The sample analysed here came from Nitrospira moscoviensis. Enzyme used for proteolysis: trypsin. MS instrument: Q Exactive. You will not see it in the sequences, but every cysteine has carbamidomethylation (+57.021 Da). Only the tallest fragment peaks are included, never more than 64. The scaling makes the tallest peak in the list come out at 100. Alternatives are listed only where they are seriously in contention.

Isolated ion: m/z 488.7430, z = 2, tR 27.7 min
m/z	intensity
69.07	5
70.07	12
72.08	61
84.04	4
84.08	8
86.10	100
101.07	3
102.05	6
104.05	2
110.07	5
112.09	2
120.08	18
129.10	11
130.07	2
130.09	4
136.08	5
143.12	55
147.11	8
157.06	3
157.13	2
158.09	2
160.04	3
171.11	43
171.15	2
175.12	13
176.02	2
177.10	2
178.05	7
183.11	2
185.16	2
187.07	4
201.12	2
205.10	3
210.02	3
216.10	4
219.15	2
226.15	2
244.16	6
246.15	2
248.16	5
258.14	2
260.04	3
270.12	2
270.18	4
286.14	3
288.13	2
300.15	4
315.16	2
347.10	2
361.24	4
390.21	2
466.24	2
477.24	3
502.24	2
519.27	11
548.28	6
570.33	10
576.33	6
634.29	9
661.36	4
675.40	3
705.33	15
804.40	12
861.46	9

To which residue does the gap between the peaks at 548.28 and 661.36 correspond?
The separation is 113.08, consistent with leucine or isoleucine (L/I) at residue mass 113.08.

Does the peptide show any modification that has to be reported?
None to report.

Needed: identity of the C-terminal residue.
R, arginine.

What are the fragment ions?
84.04 (imm E-H2O), 86.10 (imm L/I), 102.05 (a1), 112.09 (imm R-NH3), 158.09 (y1-NH3), 175.12 (y1), 216.10 (internal SGA), 246.15 (y2), 288.13 (a2), 390.21 (y4), 477.24 (y5), 548.28 (y6), 661.36 (y7)

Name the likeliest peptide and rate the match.
1. EWLASSGAR | 99%
Probably mixed in: IGEVSQLTK (2+), giving 147.11 (y1), 171.11 (b2), 248.16 (y2), 300.15 (b3), 361.24 (y3), 576.33 (y5), 675.40 (y6), 861.46 (y8)